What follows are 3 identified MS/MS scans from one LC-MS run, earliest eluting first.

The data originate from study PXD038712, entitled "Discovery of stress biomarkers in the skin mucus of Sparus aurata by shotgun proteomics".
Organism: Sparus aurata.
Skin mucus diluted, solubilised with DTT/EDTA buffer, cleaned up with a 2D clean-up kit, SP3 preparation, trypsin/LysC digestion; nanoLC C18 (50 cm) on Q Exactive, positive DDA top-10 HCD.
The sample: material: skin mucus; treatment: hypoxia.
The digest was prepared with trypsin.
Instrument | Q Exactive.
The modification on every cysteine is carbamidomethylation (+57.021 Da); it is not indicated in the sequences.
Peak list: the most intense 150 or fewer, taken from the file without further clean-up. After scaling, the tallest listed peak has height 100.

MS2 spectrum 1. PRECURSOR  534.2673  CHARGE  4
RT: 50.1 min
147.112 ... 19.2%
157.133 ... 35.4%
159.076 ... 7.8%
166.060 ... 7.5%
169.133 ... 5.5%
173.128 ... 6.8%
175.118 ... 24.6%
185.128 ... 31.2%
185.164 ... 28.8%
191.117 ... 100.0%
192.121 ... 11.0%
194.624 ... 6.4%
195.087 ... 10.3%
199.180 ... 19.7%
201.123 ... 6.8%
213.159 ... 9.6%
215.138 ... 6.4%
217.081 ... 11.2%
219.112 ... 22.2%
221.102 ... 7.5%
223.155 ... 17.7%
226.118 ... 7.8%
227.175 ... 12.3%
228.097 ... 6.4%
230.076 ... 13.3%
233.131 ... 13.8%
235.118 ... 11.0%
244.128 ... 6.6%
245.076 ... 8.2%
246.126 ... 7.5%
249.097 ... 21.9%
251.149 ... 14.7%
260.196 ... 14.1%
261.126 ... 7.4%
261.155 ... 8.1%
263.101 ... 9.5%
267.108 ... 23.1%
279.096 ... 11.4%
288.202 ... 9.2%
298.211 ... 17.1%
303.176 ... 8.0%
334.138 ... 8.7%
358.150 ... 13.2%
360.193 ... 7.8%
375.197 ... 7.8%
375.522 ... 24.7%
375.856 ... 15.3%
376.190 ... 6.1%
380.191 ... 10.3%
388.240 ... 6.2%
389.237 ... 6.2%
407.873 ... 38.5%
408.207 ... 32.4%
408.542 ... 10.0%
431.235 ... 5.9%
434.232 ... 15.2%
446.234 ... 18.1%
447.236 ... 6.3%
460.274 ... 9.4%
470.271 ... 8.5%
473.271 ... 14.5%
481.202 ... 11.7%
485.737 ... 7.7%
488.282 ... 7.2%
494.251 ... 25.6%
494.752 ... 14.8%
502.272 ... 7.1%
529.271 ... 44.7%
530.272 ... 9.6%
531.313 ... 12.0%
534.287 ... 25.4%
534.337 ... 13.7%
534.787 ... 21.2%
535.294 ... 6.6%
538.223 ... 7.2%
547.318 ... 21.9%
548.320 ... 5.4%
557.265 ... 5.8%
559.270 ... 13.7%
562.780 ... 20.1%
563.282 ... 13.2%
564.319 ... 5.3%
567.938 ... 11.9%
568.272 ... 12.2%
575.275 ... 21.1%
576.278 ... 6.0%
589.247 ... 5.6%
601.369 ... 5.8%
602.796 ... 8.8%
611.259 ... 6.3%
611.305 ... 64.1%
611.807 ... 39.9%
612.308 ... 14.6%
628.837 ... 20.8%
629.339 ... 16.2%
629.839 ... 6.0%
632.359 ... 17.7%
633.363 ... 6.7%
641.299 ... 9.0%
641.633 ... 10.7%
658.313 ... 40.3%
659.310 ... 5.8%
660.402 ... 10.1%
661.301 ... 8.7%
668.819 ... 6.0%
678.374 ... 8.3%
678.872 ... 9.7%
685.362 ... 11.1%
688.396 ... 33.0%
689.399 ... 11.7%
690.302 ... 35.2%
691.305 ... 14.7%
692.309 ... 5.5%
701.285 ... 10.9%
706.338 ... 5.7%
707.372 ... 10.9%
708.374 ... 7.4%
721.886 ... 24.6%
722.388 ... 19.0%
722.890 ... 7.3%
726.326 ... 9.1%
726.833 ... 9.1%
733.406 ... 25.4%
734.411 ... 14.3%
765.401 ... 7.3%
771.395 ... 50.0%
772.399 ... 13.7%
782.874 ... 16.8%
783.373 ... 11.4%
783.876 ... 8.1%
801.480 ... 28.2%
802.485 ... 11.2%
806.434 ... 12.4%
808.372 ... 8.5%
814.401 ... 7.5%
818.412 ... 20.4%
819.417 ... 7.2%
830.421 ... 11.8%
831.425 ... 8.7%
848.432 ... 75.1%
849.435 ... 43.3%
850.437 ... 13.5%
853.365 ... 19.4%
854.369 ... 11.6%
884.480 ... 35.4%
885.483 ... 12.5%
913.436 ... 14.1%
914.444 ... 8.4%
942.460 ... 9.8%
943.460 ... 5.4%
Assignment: IVYGHLDDPHNQEIDRGR (99%)
Error: +2.3 ppm
Bond coverage: 10 of 17
Source protein: Aconitate hydratase, mitochondrial (ACO2, A0A671U3Z9)
Protein positions: 77-94
Residues whose order the peaks leave open: I1-V2, Y3-G4, N11-D15, R16-G17
Explained peaks: 175.118 (y1), 388.240 (y3), 194.624 (y3++), 494.251 (y8++), 562.780 (y9++), 375.522 (y9+++), 611.305 (y10++), 407.873 (y10+++), 668.819 (y11++), 726.326 (y12++), 782.874 (y13++), 567.938 (y14+++), 641.299 (y16+++), 213.159 (b2), 913.436 (b8), 485.737 (y8-NH3++), 602.796 (y10-NH3++), 185.164 (a2), 375.856 (y9+++ isotope), 376.190 (y9+++ 2nd isotope), 408.207 (y10+++ isotope), 408.542 (y10+++ 2nd isotope), 494.752 (y8++ isotope), 563.282 (y9++ isotope), 568.272 (y14+++ isotope), 611.807 (y10++ isotope), 612.308 (y10++ 2nd isotope), 641.633 (y16+++ isotope), 726.833 (y12++ isotope), 783.373 (y13++ isotope), 783.876 (y13++ 2nd isotope), 914.444 (b8 isotope)

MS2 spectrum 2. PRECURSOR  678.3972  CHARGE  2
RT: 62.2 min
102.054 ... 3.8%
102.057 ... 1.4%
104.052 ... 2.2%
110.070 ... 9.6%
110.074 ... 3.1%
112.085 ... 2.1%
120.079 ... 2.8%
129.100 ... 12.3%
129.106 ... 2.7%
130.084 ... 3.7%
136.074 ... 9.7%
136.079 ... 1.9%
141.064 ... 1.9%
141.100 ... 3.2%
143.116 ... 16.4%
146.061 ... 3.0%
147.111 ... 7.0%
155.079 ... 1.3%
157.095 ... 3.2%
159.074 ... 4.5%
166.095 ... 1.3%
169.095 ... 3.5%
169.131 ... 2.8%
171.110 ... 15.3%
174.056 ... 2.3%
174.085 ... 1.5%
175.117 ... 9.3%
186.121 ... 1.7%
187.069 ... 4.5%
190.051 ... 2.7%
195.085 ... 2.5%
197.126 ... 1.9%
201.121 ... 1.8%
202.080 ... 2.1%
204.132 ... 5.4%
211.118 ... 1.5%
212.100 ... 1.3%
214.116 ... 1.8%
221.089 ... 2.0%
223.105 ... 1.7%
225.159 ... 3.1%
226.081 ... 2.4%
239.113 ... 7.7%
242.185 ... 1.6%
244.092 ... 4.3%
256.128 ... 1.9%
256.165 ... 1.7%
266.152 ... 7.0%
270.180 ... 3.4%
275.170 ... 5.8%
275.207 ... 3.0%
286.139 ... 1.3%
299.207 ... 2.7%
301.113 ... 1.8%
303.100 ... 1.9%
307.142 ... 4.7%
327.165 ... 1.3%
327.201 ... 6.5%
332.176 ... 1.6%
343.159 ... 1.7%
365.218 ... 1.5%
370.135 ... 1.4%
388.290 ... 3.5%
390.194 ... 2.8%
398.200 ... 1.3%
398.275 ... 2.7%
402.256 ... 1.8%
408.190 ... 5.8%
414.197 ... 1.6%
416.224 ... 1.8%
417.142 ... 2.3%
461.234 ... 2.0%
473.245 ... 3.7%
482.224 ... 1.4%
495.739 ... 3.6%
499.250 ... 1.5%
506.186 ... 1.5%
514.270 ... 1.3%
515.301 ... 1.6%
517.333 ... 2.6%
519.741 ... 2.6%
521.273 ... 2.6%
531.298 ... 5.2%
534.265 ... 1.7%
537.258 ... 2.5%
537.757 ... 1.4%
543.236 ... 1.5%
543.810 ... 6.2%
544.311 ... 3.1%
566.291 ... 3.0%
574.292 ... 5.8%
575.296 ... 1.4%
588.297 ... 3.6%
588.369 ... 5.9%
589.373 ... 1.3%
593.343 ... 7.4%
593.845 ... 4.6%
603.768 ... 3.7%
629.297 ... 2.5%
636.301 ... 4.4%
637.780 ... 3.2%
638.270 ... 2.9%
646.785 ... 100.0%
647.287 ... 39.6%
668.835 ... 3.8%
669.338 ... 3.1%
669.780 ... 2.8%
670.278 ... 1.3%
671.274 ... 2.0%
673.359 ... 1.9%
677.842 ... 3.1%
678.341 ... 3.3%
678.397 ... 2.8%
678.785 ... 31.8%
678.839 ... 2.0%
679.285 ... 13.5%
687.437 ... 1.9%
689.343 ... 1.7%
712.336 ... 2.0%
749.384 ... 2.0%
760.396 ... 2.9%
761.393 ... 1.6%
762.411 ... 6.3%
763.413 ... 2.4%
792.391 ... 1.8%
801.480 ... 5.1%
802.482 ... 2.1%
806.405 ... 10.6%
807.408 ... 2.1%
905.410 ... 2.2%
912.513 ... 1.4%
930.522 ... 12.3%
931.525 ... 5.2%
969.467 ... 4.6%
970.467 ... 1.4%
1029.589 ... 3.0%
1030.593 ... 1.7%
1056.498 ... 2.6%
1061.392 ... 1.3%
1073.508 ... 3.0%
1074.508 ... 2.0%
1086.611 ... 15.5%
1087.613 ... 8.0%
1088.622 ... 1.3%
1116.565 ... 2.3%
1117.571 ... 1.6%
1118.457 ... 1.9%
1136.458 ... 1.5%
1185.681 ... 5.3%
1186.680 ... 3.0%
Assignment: GIVGVENVAELKK (99%)
Error: -1.6 ppm
Bond coverage: 11 of 12
Source protein: Alpha-1,4 glucan phosphorylase (PYGL, A0A671WE08)
Protein positions: 18-30
Residues whose order the peaks leave open: G1-I2
Explained peaks: 147.111 (y1), 275.207 (y2), 388.290 (y3), 517.333 (y4), 588.369 (y5), 687.437 (y6), 801.480 (y7), 930.522 (y8), 1029.589 (y9), 515.301 (y9++), 1086.611 (y10), 543.810 (y10++), 1185.681 (y11), 593.343 (y11++), 171.110 (b2), 270.180 (b3), 327.201 (b4), 129.100 (y1-H2O), 130.084 (y1-NH3), 912.513 (y8-H2O), 143.116 (a2), 242.185 (a3), 299.207 (a4), 678.397 (prec++), 256.165 (int. VGV), 286.139 (int. GVE), 343.159 (int. VEN), 414.197 (int. ENVA), 102.054 (immonium E), 544.311 (y10++ isotope), 589.373 (y5 isotope), 593.845 (y11++ isotope), 802.482 (y7 isotope), 931.525 (y8 isotope), 1030.593 (y9 isotope), 1087.613 (y10 isotope), 1088.622 (y10 2nd isotope), 1186.680 (y11 isotope)

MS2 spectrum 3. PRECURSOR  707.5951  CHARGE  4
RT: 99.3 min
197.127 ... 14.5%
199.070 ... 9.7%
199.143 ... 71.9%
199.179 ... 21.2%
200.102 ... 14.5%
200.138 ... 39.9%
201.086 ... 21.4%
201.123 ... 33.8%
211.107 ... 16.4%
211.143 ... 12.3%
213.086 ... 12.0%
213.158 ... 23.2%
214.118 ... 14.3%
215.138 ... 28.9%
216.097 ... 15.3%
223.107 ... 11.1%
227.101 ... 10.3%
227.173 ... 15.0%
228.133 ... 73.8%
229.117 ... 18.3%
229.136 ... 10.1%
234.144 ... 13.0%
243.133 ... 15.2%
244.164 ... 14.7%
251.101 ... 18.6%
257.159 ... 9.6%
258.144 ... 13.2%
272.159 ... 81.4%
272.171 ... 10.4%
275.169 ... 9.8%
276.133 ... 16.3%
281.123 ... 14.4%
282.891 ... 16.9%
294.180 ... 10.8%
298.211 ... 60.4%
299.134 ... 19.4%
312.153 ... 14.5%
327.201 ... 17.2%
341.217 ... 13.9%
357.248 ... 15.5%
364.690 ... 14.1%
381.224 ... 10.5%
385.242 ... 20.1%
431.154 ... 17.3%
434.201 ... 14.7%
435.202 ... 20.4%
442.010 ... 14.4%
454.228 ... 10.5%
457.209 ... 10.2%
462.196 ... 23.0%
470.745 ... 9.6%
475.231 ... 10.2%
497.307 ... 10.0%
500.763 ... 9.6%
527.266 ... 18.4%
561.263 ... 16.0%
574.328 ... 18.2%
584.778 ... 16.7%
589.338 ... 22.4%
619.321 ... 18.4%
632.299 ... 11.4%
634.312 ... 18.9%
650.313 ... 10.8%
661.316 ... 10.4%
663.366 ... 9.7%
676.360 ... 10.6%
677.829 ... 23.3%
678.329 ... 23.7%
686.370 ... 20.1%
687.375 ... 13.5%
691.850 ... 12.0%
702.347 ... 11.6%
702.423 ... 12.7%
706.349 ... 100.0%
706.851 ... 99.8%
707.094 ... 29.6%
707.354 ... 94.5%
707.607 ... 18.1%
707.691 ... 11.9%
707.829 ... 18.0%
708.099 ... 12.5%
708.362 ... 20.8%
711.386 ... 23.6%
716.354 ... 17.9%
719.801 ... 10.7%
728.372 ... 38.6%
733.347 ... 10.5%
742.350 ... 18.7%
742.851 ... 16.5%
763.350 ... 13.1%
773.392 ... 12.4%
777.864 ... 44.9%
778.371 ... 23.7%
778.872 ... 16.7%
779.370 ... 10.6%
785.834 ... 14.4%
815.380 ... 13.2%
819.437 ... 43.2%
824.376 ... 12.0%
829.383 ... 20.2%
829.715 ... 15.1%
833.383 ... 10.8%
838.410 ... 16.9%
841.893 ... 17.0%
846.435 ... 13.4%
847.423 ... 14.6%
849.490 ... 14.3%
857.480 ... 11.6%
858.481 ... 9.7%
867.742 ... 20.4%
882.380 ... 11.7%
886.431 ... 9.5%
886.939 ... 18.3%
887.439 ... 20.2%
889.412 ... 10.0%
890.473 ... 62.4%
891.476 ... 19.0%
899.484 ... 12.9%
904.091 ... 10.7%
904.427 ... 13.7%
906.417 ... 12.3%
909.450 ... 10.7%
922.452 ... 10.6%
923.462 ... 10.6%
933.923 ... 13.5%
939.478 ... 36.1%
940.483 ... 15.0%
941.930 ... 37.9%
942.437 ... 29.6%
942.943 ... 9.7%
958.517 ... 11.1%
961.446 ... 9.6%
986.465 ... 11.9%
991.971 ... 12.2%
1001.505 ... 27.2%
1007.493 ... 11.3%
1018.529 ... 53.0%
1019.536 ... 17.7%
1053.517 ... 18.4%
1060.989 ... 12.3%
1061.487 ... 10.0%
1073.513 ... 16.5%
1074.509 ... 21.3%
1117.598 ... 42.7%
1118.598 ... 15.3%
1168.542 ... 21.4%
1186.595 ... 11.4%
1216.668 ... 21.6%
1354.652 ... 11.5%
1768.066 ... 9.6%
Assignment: TGLIPSNYVAEQAESVDNPMHEAAKR (98%)
Error: -3.3 ppm
Bond coverage: 16 of 25
Source protein: Osteoclast-stimulating factor 1 (OSTF1, A0A671UW34)
Protein positions: 58-83
Residues whose order the peaks leave open: G2-L3, P5-Y8, P19-M20, E22-R26
Explained peaks: 574.328 (y5), 711.386 (y6), 939.478 (y8), 1053.517 (y9), 527.266 (y9++), 1168.542 (y10), 584.778 (y10++), 634.312 (y11++), 1354.652 (y12), 677.829 (y12++), 742.350 (y13++), 777.864 (y14++), 841.893 (y15++), 906.417 (y16++), 941.930 (y17++), 661.316 (y18+++), 909.450 (y25+++), 272.159 (b3), 385.242 (b4), 846.435 (b8), 922.452 (y8-NH3), 733.347 (y13-H2O++), 833.383 (y15-NH3++), 244.164 (a3), 357.248 (a4), 281.123 (int. PSN-H2O), 299.134 (int. PSN), 462.196 (int. PSNY), 561.263 (int. PSNYV), 632.299 (int. PSNYVA), 678.329 (y12++ isotope), 742.851 (y13++ isotope), 778.371 (y14++ isotope), 778.872 (y14++ 2nd isotope), 779.370 (y14++ 3rd isotope), 923.462 (y8-NH3 isotope), 940.483 (y8 isotope), 942.437 (y17++ isotope), 942.943 (y17++ 2nd isotope)